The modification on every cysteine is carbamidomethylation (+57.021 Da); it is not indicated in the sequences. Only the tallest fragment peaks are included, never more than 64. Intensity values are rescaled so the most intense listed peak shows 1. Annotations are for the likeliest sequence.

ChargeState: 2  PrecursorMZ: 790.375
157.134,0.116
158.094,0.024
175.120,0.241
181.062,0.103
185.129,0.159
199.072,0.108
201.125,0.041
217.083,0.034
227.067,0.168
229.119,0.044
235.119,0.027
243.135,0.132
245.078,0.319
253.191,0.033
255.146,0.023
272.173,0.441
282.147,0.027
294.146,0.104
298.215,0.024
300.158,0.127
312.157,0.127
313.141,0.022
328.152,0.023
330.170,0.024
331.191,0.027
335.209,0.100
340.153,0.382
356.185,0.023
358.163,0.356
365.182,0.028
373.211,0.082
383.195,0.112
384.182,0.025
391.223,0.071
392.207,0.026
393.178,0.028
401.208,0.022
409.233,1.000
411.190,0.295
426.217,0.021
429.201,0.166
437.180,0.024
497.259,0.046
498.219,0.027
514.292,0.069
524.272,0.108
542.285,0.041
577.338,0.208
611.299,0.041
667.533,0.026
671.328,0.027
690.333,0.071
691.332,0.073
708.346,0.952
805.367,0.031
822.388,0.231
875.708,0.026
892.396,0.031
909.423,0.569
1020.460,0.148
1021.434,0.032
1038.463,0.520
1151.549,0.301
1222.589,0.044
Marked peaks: 175.12 -> y(1) +R; 272.17 -> y(2) +P; 409.23 -> y(3) +H; 611.30 -> y(5) +SD; 708.35 -> y(6) +P; 822.39 -> y(7) +N; 909.42 -> y(8) +S; 1038.46 -> y(9) +E; 1151.55 -> y(10) +L; 1222.59 -> y(11) +A; 245.08 -> b(2) +ED; 358.16 -> b(3) +L; 429.20 -> b(4) +A; 542.29 -> b(5) +L; 671.33 -> b(6) +E; 158.09 -> y(1)-17; 255.15 -> y(2)-17; 391.22 -> y(3)-18; 392.21 -> y(3)-17; 690.33 -> y(6)-18; 805.37 -> y(7)-17; 892.40 -> y(8)-17; 1020.46 -> y(9)-18; 1021.43 -> y(9)-17; 227.07 -> b(2)-18; 340.15 -> b(3)-18; 411.19 -> b(4)-18; 524.27 -> b(5)-18; 217.08 -> a(2); 330.17 -> a(3); 401.21 -> a(4); 514.29 -> a(5); 157.13 -> internal LA-28; 185.13 -> internal LA; 201.13 -> internal DL-28; 229.12 -> internal DL; 235.12 -> internal HP; 243.14 -> internal LE; 298.22 -> internal LAL; 300.16 -> internal DLA; 437.18 -> internal PSDH
Peptide candidates:
#1 EDLALESNPSDHPR (secure, 99%)
Formula: C65H102N20O26
Bonds covered: 11 of 13
Protein: Cyclin-Y-like protein 1 (CCNYL1, Q8N7R7)
Location: 73-86
Taxon: Homo sapiens
Order not shown by the fragments: E1-D2, S10-D11

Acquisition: Material from Homo sapiens was analysed. MS/MS fragmentation: HCD.